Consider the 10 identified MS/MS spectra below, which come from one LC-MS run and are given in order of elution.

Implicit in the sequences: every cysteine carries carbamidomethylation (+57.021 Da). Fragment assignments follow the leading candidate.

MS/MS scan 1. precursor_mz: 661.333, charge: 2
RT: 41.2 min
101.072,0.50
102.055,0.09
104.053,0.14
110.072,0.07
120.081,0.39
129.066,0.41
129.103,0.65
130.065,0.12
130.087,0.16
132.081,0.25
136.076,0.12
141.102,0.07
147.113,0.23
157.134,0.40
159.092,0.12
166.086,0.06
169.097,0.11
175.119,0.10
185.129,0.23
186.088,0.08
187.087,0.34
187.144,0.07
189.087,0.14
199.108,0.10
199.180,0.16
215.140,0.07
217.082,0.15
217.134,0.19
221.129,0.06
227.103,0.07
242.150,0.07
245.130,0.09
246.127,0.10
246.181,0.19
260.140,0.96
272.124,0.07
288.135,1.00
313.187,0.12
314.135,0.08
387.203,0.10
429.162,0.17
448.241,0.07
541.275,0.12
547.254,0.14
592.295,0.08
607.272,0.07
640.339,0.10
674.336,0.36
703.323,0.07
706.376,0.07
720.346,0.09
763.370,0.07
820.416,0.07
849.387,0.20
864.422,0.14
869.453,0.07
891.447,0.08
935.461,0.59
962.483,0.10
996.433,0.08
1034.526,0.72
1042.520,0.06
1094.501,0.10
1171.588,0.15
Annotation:
288.135	b2
260.140	a2
1034.526	y9
935.461	y8
101.072	imm(Q)
120.081	imm(F)
864.422	y7
541.275	b5-H2O
159.092	imm(W)
387.203	b3
314.135	internal PDT
607.272	y5
763.370	y6
166.086	y1
Sequence: TWVATRPDTQF
Assignment confidence: firm, 99%
PTMs: none; Matched intensity: 40%

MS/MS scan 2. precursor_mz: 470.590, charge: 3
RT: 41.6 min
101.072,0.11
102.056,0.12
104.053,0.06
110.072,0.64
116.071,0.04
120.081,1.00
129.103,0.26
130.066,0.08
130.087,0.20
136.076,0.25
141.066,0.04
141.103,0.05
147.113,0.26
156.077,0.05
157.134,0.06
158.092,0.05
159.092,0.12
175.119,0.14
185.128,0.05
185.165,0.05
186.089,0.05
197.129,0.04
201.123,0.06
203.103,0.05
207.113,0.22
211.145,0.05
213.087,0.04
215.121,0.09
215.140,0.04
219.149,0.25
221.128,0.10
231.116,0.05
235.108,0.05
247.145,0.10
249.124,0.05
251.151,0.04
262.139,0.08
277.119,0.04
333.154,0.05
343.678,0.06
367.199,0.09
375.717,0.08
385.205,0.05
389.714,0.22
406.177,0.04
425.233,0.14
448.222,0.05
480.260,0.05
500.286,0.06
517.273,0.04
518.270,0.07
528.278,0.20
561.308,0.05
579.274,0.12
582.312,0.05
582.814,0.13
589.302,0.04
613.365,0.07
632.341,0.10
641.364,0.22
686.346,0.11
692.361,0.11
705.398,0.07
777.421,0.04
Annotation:
110.072	imm(H)
147.113	y1
129.103	y1-H2O
389.714	b6 2+
641.364	b5
528.278	b4
130.087	y1-NH3
425.233	b7 2+
102.056	imm(E)
159.092	imm(W)
632.341	y5
262.139	y2
613.365	a5
500.286	a4
561.308	y4
385.205	y6 2+
448.222	y3
Sequence: RLEELHALWDK
Assignment confidence: firm, 99%
PTMs: none; Matched intensity: 39%

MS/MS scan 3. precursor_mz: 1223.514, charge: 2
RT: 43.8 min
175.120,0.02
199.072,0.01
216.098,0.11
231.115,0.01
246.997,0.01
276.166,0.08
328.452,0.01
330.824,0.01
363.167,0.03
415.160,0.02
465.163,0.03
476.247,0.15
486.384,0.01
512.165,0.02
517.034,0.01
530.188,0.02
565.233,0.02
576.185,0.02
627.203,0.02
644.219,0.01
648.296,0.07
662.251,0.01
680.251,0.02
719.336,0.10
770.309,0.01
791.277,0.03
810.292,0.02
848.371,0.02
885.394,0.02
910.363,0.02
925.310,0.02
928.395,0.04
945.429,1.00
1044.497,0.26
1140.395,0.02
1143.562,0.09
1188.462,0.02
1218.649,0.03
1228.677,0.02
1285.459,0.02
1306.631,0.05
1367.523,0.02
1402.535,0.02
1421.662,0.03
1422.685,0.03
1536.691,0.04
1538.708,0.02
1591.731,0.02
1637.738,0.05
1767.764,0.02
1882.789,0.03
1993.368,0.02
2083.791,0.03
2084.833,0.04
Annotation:
945.429	y9
1044.497	y10
476.247	y4
216.098	b2
719.336	y7
1143.562	y11
276.166	y2
648.296	y6
1637.738	y15
1306.631	y12
1536.691	y14
928.395	y9-NH3
465.163	internal FSDD
1421.662	y13
791.277	b7-H2O
363.167	b3
1402.535	b12
1285.459	b11-H2O
1140.395	b10
680.251	b6
175.120	y1
848.371	y8
565.233	b5
662.251	b6-H2O
199.072	b2-NH3
Sequence: SQFSDDETDDYVVPEAGDAETR
Assignment confidence: firm, 99%
PTMs: none; Matched intensity: 81%

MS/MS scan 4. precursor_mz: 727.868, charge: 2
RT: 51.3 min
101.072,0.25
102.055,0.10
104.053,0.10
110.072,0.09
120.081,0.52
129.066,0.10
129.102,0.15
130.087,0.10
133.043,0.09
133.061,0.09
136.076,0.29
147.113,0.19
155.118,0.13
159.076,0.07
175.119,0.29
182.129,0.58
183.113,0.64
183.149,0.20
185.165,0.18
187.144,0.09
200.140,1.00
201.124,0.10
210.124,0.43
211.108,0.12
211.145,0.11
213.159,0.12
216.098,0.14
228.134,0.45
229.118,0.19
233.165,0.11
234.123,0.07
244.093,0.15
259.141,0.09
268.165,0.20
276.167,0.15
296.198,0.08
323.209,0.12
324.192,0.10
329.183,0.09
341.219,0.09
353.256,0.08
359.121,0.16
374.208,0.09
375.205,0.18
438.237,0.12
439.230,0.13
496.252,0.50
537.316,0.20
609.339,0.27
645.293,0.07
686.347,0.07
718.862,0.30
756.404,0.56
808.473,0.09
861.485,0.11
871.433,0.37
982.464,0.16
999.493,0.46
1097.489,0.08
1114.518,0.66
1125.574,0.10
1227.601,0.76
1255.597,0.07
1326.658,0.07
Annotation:
200.140	a2
1227.601	y10
1114.518	y9
756.404	y6
120.081	imm(F)
496.252	y4
999.493	y8
228.134	b2
210.124	b2-H2O
871.433	y7
718.862	parent-H2O 2+
175.119	y1
136.076	imm(Y)
609.339	y5
101.072	a1
229.118	internal ID
185.165	internal VI-CO
982.464	y8-NH3
359.121	internal DQD
244.093	internal DQ
276.167	y2
216.098	internal DQ-CO
439.230	y3
211.108	b2-NH3
323.209	b3-H2O
438.237	b4-H2O
213.159	internal VI
324.192	b3-NH3
201.124	internal ID-CO
341.219	b3
259.141	y2-NH3
1097.489	y9-NH3
1326.658	y11
Sequence: QVIDQDFLGYTR
Assignment confidence: firm, 99%
PTMs: none; Matched intensity: 68%

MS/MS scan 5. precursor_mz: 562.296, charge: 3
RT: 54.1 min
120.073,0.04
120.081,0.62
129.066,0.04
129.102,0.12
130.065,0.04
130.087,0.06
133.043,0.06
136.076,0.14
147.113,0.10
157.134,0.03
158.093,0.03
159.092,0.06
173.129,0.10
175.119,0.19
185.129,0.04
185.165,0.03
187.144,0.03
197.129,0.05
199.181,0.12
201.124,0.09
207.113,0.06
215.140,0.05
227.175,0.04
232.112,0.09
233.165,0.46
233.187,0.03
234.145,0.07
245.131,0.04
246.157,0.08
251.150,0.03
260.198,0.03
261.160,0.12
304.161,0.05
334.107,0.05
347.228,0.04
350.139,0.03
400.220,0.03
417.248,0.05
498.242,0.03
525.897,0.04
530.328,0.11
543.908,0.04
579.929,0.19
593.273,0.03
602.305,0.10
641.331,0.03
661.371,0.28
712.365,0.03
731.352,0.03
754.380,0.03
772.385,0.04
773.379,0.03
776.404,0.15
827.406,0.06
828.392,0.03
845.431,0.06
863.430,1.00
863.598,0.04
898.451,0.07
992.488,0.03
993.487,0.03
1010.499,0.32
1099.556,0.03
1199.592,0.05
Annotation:
175.119	y1
199.181	a2
246.157	y2
898.451	y8
133.043	imm(C(cam))
827.406	y7
1199.592	y11
227.175	b2
641.331	y12-NH3 2+
712.365	y6
158.093	y1-NH3
498.242	y4
Sequence: ILCVTSLADTLHDAR
Assignment confidence: good, 90%
PTMs: only the fixed ones; Matched intensity: 13%

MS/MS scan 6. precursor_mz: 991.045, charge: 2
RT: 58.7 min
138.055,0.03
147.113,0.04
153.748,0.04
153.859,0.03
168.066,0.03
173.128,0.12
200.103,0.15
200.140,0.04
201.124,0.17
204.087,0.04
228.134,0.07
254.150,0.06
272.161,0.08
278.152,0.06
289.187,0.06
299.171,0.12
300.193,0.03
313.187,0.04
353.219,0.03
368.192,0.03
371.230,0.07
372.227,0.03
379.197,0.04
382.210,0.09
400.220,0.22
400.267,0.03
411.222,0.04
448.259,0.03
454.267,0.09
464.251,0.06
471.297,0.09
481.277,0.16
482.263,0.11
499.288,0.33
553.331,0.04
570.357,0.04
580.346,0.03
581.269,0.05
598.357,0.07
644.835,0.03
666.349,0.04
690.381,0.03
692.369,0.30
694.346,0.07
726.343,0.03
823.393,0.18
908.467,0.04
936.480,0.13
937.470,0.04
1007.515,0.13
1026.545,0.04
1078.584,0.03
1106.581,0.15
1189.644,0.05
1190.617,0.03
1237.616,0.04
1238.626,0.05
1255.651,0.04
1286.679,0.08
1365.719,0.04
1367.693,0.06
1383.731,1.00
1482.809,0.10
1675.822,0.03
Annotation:
1383.731	y13
499.288	b5
692.369	y13 2+
400.220	b4
201.124	b2
481.277	b5-H2O
200.103	internal AQ
173.128	a2
299.171	internal AQV
482.263	b5-NH3
1482.809	y14
382.210	b4-H2O
1286.679	y12
272.161	b3
598.357	b6
228.134	internal QV
278.152	y2
254.150	b3-H2O
581.269	internal PPGSQN
313.187	internal LAQ
1365.719	y13-H2O
570.357	a6
147.113	y1
200.140	internal QV-CO
372.227	a4
580.346	b6-H2O
690.381	y6
448.259	y4
Sequence: SLAQVVPPGSQNIEIAVMK
Assignment confidence: firm, 99%
PTMs: none; Matched intensity: 65%

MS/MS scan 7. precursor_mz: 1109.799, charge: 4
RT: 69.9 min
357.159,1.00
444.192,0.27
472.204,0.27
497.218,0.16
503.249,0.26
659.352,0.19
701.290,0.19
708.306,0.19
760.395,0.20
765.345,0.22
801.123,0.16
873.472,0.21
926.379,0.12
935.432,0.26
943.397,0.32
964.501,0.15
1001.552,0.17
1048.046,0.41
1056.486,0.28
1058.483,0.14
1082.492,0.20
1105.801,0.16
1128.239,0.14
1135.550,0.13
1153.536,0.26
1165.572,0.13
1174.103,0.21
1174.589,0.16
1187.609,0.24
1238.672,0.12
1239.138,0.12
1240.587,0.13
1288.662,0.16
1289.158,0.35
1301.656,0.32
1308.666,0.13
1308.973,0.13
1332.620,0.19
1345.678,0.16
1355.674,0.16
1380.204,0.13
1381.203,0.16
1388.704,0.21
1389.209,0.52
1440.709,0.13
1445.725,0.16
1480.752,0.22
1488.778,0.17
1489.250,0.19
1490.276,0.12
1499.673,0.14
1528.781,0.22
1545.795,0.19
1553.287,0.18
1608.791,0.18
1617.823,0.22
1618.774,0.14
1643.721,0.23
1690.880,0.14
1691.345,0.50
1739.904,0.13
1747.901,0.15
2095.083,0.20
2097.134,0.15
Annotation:
357.159	b3
1389.209	y25 2+ isotope
1048.046	y19 2+
1289.158	y23 2+ isotope
1301.656	y11
943.397	b9
1056.486	b10
444.192	b4
503.249	y5
1187.609	y10
1643.721	b15-NH3
1528.781	y13
1388.704	y25 2+
873.472	y8
2095.083	y19
760.395	y7
701.290	b7
659.352	y6
1608.791	y29-NH3 2+
1001.552	y9
1488.778	y27 2+
1288.662	y23 2+
497.218	b5-H2O
1690.880	y30 2+
1380.204	y25-NH3 2+
926.379	b9-NH3
Sequence: CPVSAGENQIFEQSISITENHPAGEVIQVNWQLTRPDSGK
Assignment confidence: good, 90%
PTMs: only the fixed ones; Matched intensity: 51%

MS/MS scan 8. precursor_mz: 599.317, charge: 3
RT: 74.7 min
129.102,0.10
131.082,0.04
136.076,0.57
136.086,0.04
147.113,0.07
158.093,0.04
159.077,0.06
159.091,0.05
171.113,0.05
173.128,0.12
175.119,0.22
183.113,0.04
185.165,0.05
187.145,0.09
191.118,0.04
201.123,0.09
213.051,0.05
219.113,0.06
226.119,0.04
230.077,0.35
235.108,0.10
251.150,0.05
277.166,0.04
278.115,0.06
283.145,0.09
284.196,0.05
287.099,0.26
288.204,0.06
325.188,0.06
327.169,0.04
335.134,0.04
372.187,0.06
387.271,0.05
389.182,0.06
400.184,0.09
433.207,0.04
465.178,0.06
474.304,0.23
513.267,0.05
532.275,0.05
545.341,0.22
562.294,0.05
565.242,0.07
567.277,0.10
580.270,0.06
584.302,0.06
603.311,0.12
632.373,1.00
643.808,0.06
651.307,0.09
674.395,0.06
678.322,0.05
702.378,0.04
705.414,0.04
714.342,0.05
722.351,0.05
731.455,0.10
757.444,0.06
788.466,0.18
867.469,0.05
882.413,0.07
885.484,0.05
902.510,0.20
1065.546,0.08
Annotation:
632.373	y6
136.076	imm(Y)
230.077	b2
287.099	b3
474.304	y4
175.119	y1
545.341	y5
902.510	y9
788.466	y8
567.277	b6-NH3
400.184	b4
219.113	internal AF
372.187	a4
278.115	internal YN
584.302	b6
288.204	y2
159.077	internal SA
387.271	y3
885.484	y9-NH3
714.342	b7-NH3
213.051	b2-NH3
171.113	internal GI
513.267	b5
284.196	internal GIL
131.082	internal SA-CO
335.134	internal YNG
191.118	internal AF-CO
158.093	y1-NH3
Sequence: NDGILAFYNGVSASVLR
Assignment confidence: firm, 99%
PTMs: none; Matched intensity: 64%

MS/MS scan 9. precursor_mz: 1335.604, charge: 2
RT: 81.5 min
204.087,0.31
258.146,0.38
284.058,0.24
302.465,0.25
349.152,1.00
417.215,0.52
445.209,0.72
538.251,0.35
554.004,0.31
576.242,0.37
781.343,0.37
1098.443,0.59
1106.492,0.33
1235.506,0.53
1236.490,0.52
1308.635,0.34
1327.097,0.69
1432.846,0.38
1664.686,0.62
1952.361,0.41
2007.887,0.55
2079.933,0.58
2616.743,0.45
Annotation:
349.152	b3
445.209	b4-NH3
1327.097	parent-NH3 2+
1664.686	y14
1098.443	y9
1235.506	y10
417.215	internal IMAT
258.146	y2-H2O
576.242	b5-NH3
781.343	y6
538.251	y4
Sequence: QGYIMATQIGQIMHGMEQDFDEK
Assignment confidence: good, 90%
PTMs: none; Matched intensity: 57%

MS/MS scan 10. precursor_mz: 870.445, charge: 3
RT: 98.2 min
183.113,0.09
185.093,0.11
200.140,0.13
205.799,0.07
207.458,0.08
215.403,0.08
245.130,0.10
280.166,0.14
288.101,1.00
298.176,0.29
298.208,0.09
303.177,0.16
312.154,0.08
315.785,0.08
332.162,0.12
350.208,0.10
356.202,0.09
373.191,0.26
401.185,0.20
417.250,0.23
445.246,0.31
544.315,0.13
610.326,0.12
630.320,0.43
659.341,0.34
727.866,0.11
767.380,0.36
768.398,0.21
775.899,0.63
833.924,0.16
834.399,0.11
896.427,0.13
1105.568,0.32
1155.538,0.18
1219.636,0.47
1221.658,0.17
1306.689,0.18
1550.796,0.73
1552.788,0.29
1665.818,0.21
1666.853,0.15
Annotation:
288.101	b2
1550.796	y13
775.899	y13 2+
1219.636	y10
630.320	y5
767.380	y6
659.341	internal PSLFVD
1105.568	y9-NH3
445.246	internal PSLF
298.176	internal IPS
373.191	a3
1665.818	y14
401.185	b3
1306.689	y11
303.177	y2
280.166	internal IPS-H2O
544.315	internal PSLFV
896.427	y7
610.326	y10 2+
332.162	internal PFS
185.093	internal PS
245.130	internal PF
312.154	internal VDP
Sequence: [Acetyl]-MNIPSLFVDPFSPLLEHPTEQR
Assignment confidence: good, 90%
PTMs: acetylation on the N-terminus; Matched intensity: 74%

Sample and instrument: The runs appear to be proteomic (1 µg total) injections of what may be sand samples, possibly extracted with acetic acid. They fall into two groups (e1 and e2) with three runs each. The peptides result from digestion with trypsin. How were the ions fragmented? By HCD.